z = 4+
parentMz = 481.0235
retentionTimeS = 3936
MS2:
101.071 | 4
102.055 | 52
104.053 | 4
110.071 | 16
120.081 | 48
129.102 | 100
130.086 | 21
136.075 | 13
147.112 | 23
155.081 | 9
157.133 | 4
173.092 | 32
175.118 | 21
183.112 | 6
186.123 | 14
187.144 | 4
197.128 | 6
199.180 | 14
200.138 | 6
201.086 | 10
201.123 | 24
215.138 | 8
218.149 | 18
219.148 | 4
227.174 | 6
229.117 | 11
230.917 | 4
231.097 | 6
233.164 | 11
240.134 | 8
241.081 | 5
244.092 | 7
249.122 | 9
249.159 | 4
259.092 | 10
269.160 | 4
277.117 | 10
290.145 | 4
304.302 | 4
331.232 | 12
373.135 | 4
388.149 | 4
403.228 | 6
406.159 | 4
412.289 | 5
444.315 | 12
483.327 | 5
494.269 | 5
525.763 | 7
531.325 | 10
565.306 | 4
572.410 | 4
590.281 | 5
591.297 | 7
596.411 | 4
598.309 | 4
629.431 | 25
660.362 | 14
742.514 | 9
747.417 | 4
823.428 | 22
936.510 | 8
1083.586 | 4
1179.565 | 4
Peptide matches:
1) AEKVHELNEEIGKLLAK (confidence 99%)
Molecular formula: C85H145N23O27
Calculated monoisotopic mass: 1920.0680 Da
Precursor mass error: -1.6 ppm
Share of listed intensity explained: 53%
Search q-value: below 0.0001
Protein match: Putative RNA-binding protein Luc7-like 1 (LUC7L, Q9NQ29)
Organism: Homo sapiens
Observed mass: 1920.065 Da
Order not shown by the fragments: A1-E2, K3-V4, E6-E9
Fragment matches: 147.112 y1, 218.149 y2, 331.232 y3, 444.315 y4, 572.410 y5, 629.431 y6, 742.514 y7, 747.417 y13^2, 201.086 b2, 565.306 b5, 525.763 b9^2, 1179.565 b10, 590.281 b10^2, 129.102 y1-18, 130.086 y1-17, 200.138 y2-18, 201.123 y2-17, 173.092 a2, 373.135 int. NEE, 412.289 int. IGKL, 494.269 int. EKVH, 102.055 imm. E, 110.071 imm. H

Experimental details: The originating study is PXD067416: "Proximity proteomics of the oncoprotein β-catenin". Sample source (organism): Homo sapiens. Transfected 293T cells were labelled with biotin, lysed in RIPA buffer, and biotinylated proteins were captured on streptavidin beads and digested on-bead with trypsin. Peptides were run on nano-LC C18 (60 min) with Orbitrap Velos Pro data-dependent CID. The sample: strain: HEK293T; material: cells, streptavidin pull-down of biotinylated proteins; treatment: biotin; dose: 500 µM biotin; time: 3 h biotin labelling; medium: DMEM with 10% fetal bovine serum. Digestion: trypsin. For these measurements the instrument was LTQ Orbitrap Velos and fragmentation was done by HCD.